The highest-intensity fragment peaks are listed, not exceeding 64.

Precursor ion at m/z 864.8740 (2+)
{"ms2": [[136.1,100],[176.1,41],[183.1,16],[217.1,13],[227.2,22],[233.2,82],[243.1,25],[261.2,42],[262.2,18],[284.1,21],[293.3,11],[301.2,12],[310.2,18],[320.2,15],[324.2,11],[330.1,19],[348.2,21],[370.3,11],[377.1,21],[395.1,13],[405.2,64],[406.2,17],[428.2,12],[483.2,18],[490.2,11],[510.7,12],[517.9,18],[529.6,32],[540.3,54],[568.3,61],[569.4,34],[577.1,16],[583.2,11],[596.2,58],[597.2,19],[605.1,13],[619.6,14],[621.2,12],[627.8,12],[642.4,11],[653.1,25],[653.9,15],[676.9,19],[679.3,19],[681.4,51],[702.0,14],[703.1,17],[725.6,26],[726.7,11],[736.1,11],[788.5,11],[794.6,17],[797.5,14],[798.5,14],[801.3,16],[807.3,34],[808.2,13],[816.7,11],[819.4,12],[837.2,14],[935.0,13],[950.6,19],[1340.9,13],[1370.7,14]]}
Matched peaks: none made
ID: no reliable match
Neutral mass: 1727.733 Da

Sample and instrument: Biological source: Mus musculus. Data were collected on Orbitrap Fusion Lumos. Fragment masses are of low resolution, good to about 0.5 m/z.